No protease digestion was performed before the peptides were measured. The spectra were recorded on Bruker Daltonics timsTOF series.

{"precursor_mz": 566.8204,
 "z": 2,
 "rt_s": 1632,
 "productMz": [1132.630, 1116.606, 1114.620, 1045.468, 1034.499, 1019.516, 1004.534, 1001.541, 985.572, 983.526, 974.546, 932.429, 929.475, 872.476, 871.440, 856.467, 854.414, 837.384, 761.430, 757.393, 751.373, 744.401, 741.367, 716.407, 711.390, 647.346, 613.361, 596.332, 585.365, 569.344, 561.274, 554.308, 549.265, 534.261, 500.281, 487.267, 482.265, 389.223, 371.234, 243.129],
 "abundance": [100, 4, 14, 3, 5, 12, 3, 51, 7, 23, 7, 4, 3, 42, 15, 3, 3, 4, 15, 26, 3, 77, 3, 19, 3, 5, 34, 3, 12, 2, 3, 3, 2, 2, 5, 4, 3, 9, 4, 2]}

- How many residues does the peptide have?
  9 residues long.

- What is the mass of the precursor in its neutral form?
  In daltons, 1131.626, from (m/z − 1.00728) × 2.

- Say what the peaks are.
  500.281 is b4; 613.361 is b5; 744.401 is b6; 872.476 is b7; 1001.541 is b8; 243.129 is y2-18; 716.407 is y6-18; 482.265 is b4-18; 596.332 is b5-17; 983.526 is b8-18; 371.234 is a3; 585.365 is a5; 1132.630 is precursor

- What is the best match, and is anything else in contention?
  1. REITIMKEL (confident)

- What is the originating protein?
  BMP-2-inducible protein kinase (BMP2K, Q9NSY1), residues 94 to 102.

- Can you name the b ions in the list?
  b4, b5, b6, b7 and b8.

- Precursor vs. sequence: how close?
  Error in ppm: -5.2 (calculated m/z 566.8234).

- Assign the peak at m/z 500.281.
  The peak at m/z 500.281 is the ion b4, which here means the first 4 residues (REIT), charge 1+.